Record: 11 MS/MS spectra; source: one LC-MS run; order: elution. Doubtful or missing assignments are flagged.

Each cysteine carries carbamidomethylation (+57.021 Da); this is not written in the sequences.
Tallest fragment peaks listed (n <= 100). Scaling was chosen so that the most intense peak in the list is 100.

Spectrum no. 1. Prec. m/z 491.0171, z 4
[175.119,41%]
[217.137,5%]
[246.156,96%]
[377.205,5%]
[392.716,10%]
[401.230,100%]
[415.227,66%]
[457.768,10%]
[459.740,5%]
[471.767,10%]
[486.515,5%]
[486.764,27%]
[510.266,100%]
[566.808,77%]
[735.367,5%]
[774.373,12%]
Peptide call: KRPFYHLTVTNSRN(deam)AR (fairly high, 85%)
Error: +0.1 ppm
Bond coverage: 5 of 15
Order taken from the database: K1-H6, V9-N14
Ion assignments: 175.119 -> y1, 246.156 -> y2, 401.230 -> int RPF, 415.227 -> b6^2, 459.740 -> y8^2, 471.767 -> b7^2, 486.515 -> precursor-18^4, 486.764 -> precursor-17^4, 510.266 -> y9^2, 566.808 -> y10^2

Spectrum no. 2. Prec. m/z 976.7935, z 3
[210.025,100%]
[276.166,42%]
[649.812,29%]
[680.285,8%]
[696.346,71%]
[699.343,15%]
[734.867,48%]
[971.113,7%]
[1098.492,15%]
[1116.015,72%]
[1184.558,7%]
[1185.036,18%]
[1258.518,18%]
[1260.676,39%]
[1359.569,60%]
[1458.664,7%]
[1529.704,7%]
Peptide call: MKEGIHPNYEVVAVTCSCGNKFETR isolated at M+2 (fairly high, 85%)
Bond coverage: 9 of 24
Order taken from the database: M1-I5, P7-V11, S17-E23, T24-R25
Ion assignments: 276.166 -> y2, 649.812 -> b11^2, 680.285 -> y11^2, 696.346 -> b6, 699.343 -> b12^2, 734.867 -> b13^2, 1098.492 -> y9, 1116.015 -> y19^2, 1184.558 -> y20^2, 1258.518 -> y10, 1359.569 -> y11, 1458.664 -> y12, 1529.704 -> y13

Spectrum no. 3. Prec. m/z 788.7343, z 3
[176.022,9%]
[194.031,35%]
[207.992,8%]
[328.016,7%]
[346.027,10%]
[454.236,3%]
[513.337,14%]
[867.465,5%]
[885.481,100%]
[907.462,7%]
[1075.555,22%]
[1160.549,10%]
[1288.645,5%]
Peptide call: MRQWLETGSAKPAPAVAMQYK isolated at M+1 (low, 45%); else M(ox)RQWLETGAAKPAPAVAMQYK isolated at M+1 (very low, 15%)
Ion assignments, assuming the first: 454.236 -> y8^2, 907.462 -> y8, 1075.555 -> y10, 1160.549 -> b10, 1288.645 -> b11

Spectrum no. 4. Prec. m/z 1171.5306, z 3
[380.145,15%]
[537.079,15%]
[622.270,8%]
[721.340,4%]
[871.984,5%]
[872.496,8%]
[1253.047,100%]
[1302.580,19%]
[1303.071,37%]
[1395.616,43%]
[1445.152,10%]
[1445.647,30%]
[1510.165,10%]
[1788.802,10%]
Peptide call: TYDLEVWVPSQDKYREISSCSNCGDFQAR isolated at M+2 (low, 50%); else TYDLEVWVPSQDKFREISSCSNCGDFQSR isolated at M+2 (very low, 10%)
Ion assignments, assuming the first: 380.145 -> b3, 622.270 -> b5, 721.340 -> b6, 1253.047 -> y21^2, 1302.580 -> y22^2, 1303.071 -> y22^2 M+1, 1395.616 -> y23^2, 1445.152 -> y24^2, 1445.647 -> y24^2 M+1

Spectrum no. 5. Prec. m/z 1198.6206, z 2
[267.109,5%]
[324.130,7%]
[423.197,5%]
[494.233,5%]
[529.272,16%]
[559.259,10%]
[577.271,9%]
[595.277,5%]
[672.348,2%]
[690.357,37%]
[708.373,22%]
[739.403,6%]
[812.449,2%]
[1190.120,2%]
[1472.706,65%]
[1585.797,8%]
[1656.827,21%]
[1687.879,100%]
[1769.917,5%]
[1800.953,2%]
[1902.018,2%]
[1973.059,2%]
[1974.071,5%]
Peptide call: EHGVATIPVSVFYQQPIPEQR isolated at M+1 (fairly high, 90%)
Bond coverage: 8 of 20
Order taken from the database: E1-H2, P8-Q15, P16-I17, P18-R21
Ion assignments: 267.109 -> b2, 324.130 -> b3, 423.197 -> b4, 494.233 -> b5, 529.272 -> y4, 577.271 -> b6-18, 595.277 -> b6, 690.357 -> b7-18, 708.373 -> b7, 739.403 -> y6, 1656.827 -> b15, 1687.879 -> y14, 1800.953 -> y15, 1902.018 -> y16, 1973.059 -> y17, 1974.071 -> y17 M+1

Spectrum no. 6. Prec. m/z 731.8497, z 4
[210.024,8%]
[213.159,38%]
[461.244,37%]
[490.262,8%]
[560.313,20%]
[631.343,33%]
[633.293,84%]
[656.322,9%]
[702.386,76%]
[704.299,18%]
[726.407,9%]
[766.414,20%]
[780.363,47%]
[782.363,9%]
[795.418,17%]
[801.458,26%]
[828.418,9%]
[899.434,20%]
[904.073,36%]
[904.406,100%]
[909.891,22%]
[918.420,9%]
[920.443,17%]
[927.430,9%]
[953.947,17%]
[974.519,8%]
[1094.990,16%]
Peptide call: VIFMDKGSIIEDCTKEEFFGDQSAR isolated at M+2 (fairly high, 90%)
Bond coverage: 6 of 24
Order taken from the database: V1-I2, F3-K6, G7-E17, G20-D21, Q22-R25
Ion assignments: 213.159 -> b2, 461.244 -> y4, 633.293 -> y6, 780.363 -> y7, 904.073 -> y23^3, 904.406 -> y23^3 M+1, 927.430 -> y8, 1094.990 -> y19^2

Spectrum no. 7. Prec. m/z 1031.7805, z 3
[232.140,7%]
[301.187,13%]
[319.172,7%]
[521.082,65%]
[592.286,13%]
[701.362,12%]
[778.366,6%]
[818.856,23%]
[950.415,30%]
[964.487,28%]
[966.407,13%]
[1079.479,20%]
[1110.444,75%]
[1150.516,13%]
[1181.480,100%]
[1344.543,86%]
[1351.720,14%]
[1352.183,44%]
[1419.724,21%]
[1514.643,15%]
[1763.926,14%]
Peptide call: PSSNHEWGALADADQGLYACGDWCLSGR (fairly high, 90%)
Error: +1.8 ppm
Bond coverage: 12 of 27
Order taken from the database: P1-A9, L10-A11, D12-Q15, G21-D22, C24-L25, G27-R28
Ion assignments: 232.140 -> y2, 319.172 -> y3, 592.286 -> y5, 778.366 -> y6, 818.856 -> b16^2, 950.415 -> y8, 966.407 -> b9, 1110.444 -> y9, 1150.516 -> b11, 1181.480 -> y10, 1344.543 -> y11, 1514.643 -> y13

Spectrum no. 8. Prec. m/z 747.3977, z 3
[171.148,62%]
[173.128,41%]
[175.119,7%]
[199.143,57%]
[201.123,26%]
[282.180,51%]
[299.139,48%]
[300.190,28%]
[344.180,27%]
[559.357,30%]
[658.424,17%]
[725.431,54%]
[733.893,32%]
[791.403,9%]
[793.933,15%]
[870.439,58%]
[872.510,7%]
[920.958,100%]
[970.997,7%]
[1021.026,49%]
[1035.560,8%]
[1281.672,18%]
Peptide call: VVTVTGTN(deam)GKGSTCAFVASLLR isolated at M+1 (fairly high, 90%)
Bond coverage: 10 of 21
Order taken from the database: G6-T7, G9-K10, G11-F16, A18-L21
Ion assignments: 171.148 -> a2, 173.128 -> int VT-28, 175.119 -> y1, 199.143 -> b2, 201.123 -> int VT, 282.180 -> b3-18, 300.190 -> b3, 559.357 -> y5, 658.424 -> y6, 733.893 -> y14^2, 791.403 -> y15^2, 870.439 -> y17^2, 920.958 -> y18^2, 1021.026 -> y20^2, 1281.672 -> y12

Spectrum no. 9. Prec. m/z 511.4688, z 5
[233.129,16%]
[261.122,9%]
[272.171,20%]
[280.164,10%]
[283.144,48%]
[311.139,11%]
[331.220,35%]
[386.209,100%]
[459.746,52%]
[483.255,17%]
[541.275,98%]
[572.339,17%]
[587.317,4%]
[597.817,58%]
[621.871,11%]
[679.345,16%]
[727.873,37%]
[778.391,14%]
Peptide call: VKDFPVFYTPYIYFPIDDRR isolated at M+2 (fairly high, 90%)
Bond coverage: 9 of 19
Order taken from the database: V1-P5, V6-Y8, P15-D18
Ion assignments: 233.129 -> int PY-28, 261.122 -> int PY, 283.144 -> int FY-28, 311.139 -> int FY, 331.220 -> y2, 386.209 -> y6^2, 459.746 -> y7^2, 541.275 -> y8^2, 587.317 -> b5, 597.817 -> b10^2, 679.345 -> b11^2, 727.873 -> y11^2, 778.391 -> y12^2

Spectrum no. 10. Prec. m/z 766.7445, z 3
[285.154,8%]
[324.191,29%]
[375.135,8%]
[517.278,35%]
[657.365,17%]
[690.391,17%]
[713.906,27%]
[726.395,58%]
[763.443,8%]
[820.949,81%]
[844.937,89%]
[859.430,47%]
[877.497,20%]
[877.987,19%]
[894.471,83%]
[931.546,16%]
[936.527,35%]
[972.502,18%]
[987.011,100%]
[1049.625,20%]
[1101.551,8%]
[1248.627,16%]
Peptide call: RPFEPVPILFELNEEQIAR isolated at M+1 (fairly high, 90%)
Bond coverage: 6 of 18
Order taken from the database: R1-V6, P7-I8, N13-R19
Ion assignments: 726.395 -> b6, 859.430 -> y7, 936.527 -> b8, 972.502 -> y8, 1049.625 -> b9, 1101.551 -> y9, 1248.627 -> y10

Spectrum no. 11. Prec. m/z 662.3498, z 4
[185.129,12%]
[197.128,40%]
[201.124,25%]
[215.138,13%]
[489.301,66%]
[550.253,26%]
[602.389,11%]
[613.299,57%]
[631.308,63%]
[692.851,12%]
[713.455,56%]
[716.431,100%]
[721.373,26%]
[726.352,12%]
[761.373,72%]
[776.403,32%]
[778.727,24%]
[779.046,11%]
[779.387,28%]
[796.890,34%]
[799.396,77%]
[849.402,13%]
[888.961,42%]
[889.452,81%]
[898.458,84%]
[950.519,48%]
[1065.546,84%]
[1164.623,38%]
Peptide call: APDFTVPAVLGNGEIVDSFNLASAIK isolated at M+1 (medium, 70%); else APDFTVPAVLGN(deam)GEIVDSFNLASAIK (very low, 20%)
Ion assignments, assuming the first: 185.129 -> int LA, 197.128 -> int VP, 201.124 -> y4-17^2, 489.301 -> y5, 602.389 -> y6, 613.299 -> b6-18, 631.308 -> b6, 716.431 -> y7, 799.396 -> b8, 898.458 -> b9, 950.519 -> y9, 1065.546 -> y10, 1164.623 -> y11

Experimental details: Source organism: Pseudomonas putida KT2440. The study asks how loss of the tRNA pseudouridine synthases TruA or RluA changes the proteome of Pseudomonas putida, in relation to an elevated mutation frequency. Wild-type, truA deletion and rluA deletion strains were grown in three independent cultures each to mid-log phase and compared by label-free whole-cell proteomics. Experimental condition: strain: PaW85 (KT2440 isogenic); material: whole cells; genotype: wild type; medium: M9 glucose + casamino acids; time: mid-log phase. Digestion protease: trypsin. MS/MS acquired on LTQ Orbitrap XL.